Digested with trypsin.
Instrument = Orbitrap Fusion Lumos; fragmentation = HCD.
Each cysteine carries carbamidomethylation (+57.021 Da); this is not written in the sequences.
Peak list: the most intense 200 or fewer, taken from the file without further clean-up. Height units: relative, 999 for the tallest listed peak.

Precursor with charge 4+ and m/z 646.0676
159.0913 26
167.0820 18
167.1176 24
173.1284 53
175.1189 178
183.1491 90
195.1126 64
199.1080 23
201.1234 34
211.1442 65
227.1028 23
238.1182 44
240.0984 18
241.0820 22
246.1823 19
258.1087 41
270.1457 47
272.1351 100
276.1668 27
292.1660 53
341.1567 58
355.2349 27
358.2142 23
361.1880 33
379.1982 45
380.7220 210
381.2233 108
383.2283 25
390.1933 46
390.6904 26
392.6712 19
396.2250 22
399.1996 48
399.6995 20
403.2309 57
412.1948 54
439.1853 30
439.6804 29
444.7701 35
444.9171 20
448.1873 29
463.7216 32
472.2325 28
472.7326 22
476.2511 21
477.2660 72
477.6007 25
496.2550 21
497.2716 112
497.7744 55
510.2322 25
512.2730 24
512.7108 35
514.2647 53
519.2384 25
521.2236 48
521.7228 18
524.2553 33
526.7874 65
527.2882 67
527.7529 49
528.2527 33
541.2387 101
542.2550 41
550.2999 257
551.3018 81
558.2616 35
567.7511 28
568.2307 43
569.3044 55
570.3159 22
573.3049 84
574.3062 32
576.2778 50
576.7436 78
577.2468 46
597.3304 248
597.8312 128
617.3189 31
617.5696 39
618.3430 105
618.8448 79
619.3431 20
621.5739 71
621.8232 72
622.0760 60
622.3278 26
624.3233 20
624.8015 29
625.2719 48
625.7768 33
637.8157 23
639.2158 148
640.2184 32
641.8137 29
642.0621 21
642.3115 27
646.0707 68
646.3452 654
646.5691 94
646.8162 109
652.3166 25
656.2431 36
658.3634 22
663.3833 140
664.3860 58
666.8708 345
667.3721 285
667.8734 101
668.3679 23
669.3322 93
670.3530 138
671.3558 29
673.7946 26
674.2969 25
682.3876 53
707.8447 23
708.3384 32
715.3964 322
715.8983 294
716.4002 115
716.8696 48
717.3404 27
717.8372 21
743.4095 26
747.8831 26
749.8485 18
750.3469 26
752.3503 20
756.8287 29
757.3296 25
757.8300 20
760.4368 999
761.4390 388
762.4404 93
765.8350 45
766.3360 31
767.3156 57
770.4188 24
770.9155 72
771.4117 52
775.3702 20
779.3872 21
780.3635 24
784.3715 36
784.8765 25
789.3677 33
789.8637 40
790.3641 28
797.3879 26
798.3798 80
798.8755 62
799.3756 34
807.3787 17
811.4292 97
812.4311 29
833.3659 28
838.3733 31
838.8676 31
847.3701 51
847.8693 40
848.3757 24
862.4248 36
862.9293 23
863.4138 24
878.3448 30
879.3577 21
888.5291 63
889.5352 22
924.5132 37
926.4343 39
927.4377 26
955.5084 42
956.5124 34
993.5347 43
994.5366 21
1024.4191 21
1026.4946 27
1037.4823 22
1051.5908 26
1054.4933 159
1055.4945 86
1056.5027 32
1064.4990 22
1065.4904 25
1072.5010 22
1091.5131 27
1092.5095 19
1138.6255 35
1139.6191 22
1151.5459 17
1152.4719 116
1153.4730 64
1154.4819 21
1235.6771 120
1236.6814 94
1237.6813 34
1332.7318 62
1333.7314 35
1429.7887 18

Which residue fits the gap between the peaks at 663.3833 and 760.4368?
The interval measures 97.0535 and matches proline (P), residue mass 97.0528.

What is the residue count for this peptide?
21 amino acid residues.

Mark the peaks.
175.1189	y1
403.2309	y3
550.2999	y4
663.3833	y5
760.4368	y6
380.7220	y6²⁺
888.5291	y7
444.7701	y7²⁺
1051.5908	y8
1138.6255	y9
1235.6771	y10
618.3430	y10²⁺
1332.7318	y11
666.8708	y11²⁺
444.9171	y11³⁺
1429.7887	y12
715.3964	y12²⁺
477.2660	y12³⁺
272.1351	b2
639.2158	b5
767.3156	b6
448.1873	b7²⁺
1024.4191	b8
512.7108	b8²⁺
1152.4719	b9
576.7436	b9²⁺
625.2719	b10²⁺
673.7946	b11²⁺
765.8350	b13²⁺
847.3701	b14²⁺
743.4095	y6-NH3
658.3634	y11-NH3²⁺
770.4188	y13-H2O²⁺
770.9155	y13-NH3²⁺
341.1567	b3-H3PO4
412.1948	b4-H3PO4
541.2387	b5-H3PO4
669.3322	b6-H3PO4
797.3879	b7-H3PO4
878.3448	b7-NH3
399.1996	b7-H3PO4²⁺
439.1853	b7-H2O²⁺
439.6804	b7-NH3²⁺
926.4343	b8-H3PO4
463.7216	b8-H3PO4²⁺
1054.4933	b9-H3PO4
527.7529	b9-H3PO4²⁺
568.2307	b9-NH3²⁺
1151.5459	b10-H3PO4
576.2778	b10-H3PO4²⁺
624.8015	b11-H3PO4²⁺
756.8287	b13-H2O²⁺
798.3798	b14-H3PO4²⁺
862.4248	b15-H3PO4²⁺
621.5739	parent-H3PO4⁴⁺
641.8137	parent-NH3⁴⁺
646.0707	parent⁴⁺
167.1176	int. PP-CO
183.1491	int. PL-CO
195.1126	int. PP
211.1442	int. PL
240.0984	int. QE-H2O
258.1087	int. QE
292.1660	int. YK
358.2142	int. PLF
361.1880	int. SYK-H2O
379.1982	int. SYK
476.2511	int. PSYK
514.2647	int. KQEQ
573.3049	int. PPSYK
670.3530	int. PPPSYK
381.2233	y6²⁺ 13C
399.6995	b7-H3PO4²⁺ 13C
477.6007	y12³⁺ 13C
528.2527	b9-H3PO4²⁺ 13C
551.3018	y4 13C
574.3062	int. PPSYK 13C
577.2468	b9²⁺ 13C
618.8448	y10²⁺ 13C
619.3431	y10²⁺ 13C2
621.8232	parent-H3PO4⁴⁺ 13C
622.0760	parent-H3PO4⁴⁺ 13C2
622.3278	parent-H3PO4⁴⁺ 13C3
625.7768	b10²⁺ 13C
640.2184	b5 13C
642.0621	parent-NH3⁴⁺ 13C
642.3115	parent-NH3⁴⁺ 13C2
664.3860	y5 13C
667.3721	y11²⁺ 13C
667.8734	y11²⁺ 13C2
671.3558	int. PPPSYK 13C
674.2969	b11²⁺ 13C
715.8983	y12²⁺ 13C
716.4002	y12²⁺ 13C2
757.3296	b13-H2O²⁺ 13C
757.8300	b13-H2O²⁺ 13C2
761.4390	y6 13C
762.4404	y6 13C2
766.3360	b13²⁺ 13C
771.4117	y13-NH3²⁺ 13C
798.8755	b14-H3PO4²⁺ 13C
799.3756	b14-H3PO4²⁺ 13C2
847.8693	b14²⁺ 13C
848.3757	b14²⁺ 13C2
862.9293	b15-H3PO4²⁺ 13C
889.5352	y7 13C
927.4377	b8-H3PO4 13C
1055.4945	b9-H3PO4 13C
1056.5027	b9-H3PO4 13C2
1139.6191	y9 13C
1153.4730	b9 13C
1154.4819	b9 13C2
1236.6814	y10 13C
1237.6813	y10 13C2
1333.7314	y11 13C

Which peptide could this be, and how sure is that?
RDS[Phospho]AEKQEQPPPSYKPLFLDR
Estimated probability: 0.99

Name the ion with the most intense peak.
That's y6 at m/z 760.4368, in other words the last 6 residues (PLFLDR), charge 1+.

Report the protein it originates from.
Proline-rich protein 7 (Prr7, Q3V0I2), residues 183 to 203.